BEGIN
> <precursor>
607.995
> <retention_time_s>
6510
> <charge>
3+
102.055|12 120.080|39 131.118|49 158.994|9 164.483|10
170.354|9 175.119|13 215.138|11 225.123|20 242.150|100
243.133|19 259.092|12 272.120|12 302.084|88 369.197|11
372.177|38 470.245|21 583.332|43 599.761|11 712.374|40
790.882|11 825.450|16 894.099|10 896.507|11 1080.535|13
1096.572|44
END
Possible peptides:
  LQIEEIAEALELTGHR	confident, 99%
Modifications: none; Molecular formula: C79H132N22O27; Theoretical neutral mass: 1820.9632 Da; Explained intensity: 61%; Backbone bonds with an ion: 9 of 15
Peak assignments: {"imm. E": 102.055, "y1": 175.119, "internal LT": 215.138, "b2-NH3": 225.123, "b2": 242.150, "internal IE": 243.133, "internal EE": 259.092, "y3": 369.197, "internal IEE": 372.177, "y4": 470.245, "y5": 583.332, "y6": 712.374, "y7": 825.450, "y8": 896.507, "y10": 1096.572}

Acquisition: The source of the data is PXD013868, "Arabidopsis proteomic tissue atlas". The sample originates from Arabidopsis thaliana. Conditions of this sample: strain: Columbia-0; genotype: wild type. Enzymatic digestion was performed using trypsin. Which instrument and fragmentation? Q Exactive HF and HCD.